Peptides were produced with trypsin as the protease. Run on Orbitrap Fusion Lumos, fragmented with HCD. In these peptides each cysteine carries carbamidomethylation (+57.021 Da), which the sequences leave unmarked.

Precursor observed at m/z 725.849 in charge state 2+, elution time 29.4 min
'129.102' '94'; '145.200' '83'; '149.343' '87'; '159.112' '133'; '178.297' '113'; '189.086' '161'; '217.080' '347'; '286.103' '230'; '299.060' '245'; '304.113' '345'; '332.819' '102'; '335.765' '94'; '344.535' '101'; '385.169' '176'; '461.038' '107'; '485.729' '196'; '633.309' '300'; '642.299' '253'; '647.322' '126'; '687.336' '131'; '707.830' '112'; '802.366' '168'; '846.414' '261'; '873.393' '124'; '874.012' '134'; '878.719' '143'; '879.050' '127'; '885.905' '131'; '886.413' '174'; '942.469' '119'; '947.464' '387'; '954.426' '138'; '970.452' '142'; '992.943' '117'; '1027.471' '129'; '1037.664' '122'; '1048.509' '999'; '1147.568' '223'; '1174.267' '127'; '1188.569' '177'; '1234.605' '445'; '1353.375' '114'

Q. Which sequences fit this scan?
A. SESVTTQAELEEK - 0.99

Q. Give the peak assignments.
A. {"y9": 1048.509, "y11": 1234.605, "y8": 947.464, "b2": 217.080, "b3": 304.113, "y7": 846.414, "b3-H2O": 286.103, "y10": 1147.568, "b4-H2O": 385.169, "a2": 189.086, "y5": 647.322, "y1-H2O": 129.102}

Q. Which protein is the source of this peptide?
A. Magnesium transporter NIPA1 (NIPA1, Q7RTP0), residues 143 to 155.

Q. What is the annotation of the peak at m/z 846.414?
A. The signal at m/z 846.414 corresponds to y7, namely the last 7 residues (QAELEEK), charge 1+.

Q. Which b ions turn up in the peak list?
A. b2 and b3.

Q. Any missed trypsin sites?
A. Zero.